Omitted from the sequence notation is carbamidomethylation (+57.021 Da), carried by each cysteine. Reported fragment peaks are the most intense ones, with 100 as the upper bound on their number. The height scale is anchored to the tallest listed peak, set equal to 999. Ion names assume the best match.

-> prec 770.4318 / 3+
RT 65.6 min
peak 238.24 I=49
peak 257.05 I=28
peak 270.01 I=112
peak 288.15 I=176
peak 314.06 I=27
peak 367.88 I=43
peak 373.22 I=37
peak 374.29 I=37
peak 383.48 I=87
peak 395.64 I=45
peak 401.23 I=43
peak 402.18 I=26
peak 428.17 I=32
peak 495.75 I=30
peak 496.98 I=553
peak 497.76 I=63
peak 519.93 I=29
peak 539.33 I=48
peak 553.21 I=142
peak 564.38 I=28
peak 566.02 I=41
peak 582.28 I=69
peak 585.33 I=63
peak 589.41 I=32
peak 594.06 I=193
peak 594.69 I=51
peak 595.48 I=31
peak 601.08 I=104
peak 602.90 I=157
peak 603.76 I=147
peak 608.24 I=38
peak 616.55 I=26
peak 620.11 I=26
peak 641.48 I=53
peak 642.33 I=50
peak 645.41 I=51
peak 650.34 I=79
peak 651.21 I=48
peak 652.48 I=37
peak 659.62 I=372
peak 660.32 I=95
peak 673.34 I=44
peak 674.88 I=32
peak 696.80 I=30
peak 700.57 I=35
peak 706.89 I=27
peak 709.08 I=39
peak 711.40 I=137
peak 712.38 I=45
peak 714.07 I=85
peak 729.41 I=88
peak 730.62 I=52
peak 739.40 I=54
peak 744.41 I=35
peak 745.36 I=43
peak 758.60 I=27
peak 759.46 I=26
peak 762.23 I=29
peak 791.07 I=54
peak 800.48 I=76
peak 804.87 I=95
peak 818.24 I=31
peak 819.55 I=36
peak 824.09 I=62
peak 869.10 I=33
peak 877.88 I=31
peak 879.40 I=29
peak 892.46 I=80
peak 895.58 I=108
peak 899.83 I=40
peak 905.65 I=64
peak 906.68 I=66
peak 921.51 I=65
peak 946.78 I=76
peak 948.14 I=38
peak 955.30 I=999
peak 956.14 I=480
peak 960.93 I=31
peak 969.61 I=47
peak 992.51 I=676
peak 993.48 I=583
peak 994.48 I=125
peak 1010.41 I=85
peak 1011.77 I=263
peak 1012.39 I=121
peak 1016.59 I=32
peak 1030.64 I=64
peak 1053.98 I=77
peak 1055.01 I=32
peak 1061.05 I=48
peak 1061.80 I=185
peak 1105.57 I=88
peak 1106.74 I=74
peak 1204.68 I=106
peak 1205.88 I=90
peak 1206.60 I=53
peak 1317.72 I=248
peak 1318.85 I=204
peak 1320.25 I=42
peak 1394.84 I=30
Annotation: 288.15: b3, 401.23: b4, 496.98: y9++, 553.21: b11++ or y10++, 582.28: y5, 594.06: b12-H2O++ or y11-H2O++, 602.90: y11++ or b12++, 652.48: y12++, 659.62: b13++, 711.40: y6, 712.38: y6 M+1, 892.46: b9, 895.58: y8, 906.68: y17++, 955.30: y18++, 992.51: y9, 1010.41: b19++, 1011.77: y19++, 1105.57: y10 or b11, 1204.68: y11 or b12, 1317.72: b13, 1318.85: b13 M+1
Best hit: STVLPGTVHNVVIPALEQYSGK (prob. 0.99)
Modified residues: none | Calculated mass: 2308.2427 Da | Precursor error: +13.4 ppm | Explained intensity: 48% | Bond coverage: 10 of 21 | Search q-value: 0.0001 | Residues the ladder does not order: S1-V3, G6-H9, V11-I13, A15-L16, Q18-Y19, S20-K22

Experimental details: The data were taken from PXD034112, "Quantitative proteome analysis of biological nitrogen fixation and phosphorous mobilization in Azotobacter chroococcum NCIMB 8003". Sample details: organism: Azotobacter chroococcum; strain: NCIMB 8003; material: cells. enzyme=trypsin. Run on Orbitrap Fusion, fragmented with CID. MS2 resolution: low (0.5 m/z tolerance).